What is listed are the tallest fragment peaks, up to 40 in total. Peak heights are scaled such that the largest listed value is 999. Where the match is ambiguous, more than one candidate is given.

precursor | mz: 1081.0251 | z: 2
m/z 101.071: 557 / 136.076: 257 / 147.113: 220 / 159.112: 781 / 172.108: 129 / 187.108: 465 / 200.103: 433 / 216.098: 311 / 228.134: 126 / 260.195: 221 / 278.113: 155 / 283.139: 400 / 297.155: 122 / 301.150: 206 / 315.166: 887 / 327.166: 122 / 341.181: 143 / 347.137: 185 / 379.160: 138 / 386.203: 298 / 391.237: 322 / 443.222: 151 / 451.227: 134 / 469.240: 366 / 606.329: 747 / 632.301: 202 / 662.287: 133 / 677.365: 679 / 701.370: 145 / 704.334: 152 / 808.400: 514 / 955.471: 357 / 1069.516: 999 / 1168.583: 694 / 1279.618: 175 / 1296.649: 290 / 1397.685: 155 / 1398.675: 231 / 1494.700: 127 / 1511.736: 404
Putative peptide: SVQATYNTQVNFMASQMLK
P(correct): 0.99
Chemical formula: C93H149N25O30S2
Precursor error: +0.6 ppm
Cleavages seen: 15 of 18
Explained peaks: y1 147.113, y2 260.195, y3 391.237, y5 606.329, y6 677.365, y7 808.400, y8 955.471, y9 1069.516, y10 1168.583, y11 1296.649, y12 1397.685, y13 1511.736, b2 187.108, b3 315.166, b4 386.203, y11-NH3 1279.618, y13-NH3 1494.700, b3-H2O 297.155, b5-H2O 469.240, b6-H2O 632.301, a2 159.112, internal-QA-CO 172.108, internal-QA 200.103, internal-NT 216.098, internal-VQ 228.134, internal-YN 278.113, internal-QAT-H2O 283.139, internal-QAT 301.150, internal-SQM 347.137, internal-TYN 379.160, internal-NTQV 443.222, imm. Q 101.071, imm. Y 136.076

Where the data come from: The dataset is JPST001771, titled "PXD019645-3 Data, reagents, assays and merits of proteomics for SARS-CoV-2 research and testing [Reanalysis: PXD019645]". Sample details: material: cells. The proteins had been digested by trypsin. Spectra from Orbitrap Fusion Lumos.